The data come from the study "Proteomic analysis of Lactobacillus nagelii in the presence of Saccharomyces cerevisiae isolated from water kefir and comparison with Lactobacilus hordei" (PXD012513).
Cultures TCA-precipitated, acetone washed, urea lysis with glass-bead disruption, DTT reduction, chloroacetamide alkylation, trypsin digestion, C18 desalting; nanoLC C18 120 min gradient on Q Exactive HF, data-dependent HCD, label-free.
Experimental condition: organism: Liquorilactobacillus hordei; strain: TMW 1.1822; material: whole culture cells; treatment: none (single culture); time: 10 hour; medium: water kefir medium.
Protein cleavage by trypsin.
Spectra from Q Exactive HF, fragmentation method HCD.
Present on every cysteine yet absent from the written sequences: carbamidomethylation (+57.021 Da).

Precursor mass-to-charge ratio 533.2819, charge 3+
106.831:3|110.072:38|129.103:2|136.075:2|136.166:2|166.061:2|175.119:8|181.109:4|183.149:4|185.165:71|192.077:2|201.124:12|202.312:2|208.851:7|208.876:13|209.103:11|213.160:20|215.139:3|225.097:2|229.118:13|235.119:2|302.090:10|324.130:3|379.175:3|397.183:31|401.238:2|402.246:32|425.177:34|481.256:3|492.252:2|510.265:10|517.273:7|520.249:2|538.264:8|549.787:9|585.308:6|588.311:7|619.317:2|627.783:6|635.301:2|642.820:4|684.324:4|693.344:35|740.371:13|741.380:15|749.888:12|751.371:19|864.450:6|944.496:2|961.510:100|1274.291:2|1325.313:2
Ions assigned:
m/z 175.119: y1 +R
m/z 402.246: y4 +GAV
m/z 517.273: y5 +D
m/z 588.311: y6 +A
m/z 751.371: y7 +Y
m/z 864.450: y8 +I
m/z 961.510: y9 +P
m/z 481.256: y9(2+)
m/z 549.787: y10(2+) +H
m/z 585.308: y11(2+) +A
m/z 642.820: y12(2+) +D
m/z 693.344: y13(2+) +T
m/z 749.888: y14(2+) +L
m/z 213.160: b2 +VL
m/z 741.380: y14-NH3(2+)
m/z 619.317: b6-H2O
m/z 185.165: a2
m/z 181.109: int AH-CO
m/z 209.103: int AH
m/z 215.139: int LT
m/z 235.119: int HP
m/z 324.130: int DAH
m/z 425.177: int TDAH
m/z 110.072: imm. H
m/z 136.075: imm. Y
Potential peptides:
1. VLTDAHPIYADGAVR, high
Modifications: none; Error: -1.3 ppm; Intensity explained: 74%; Species: Liquorilactobacillus hordei; Stretches of unproven order: G12-V14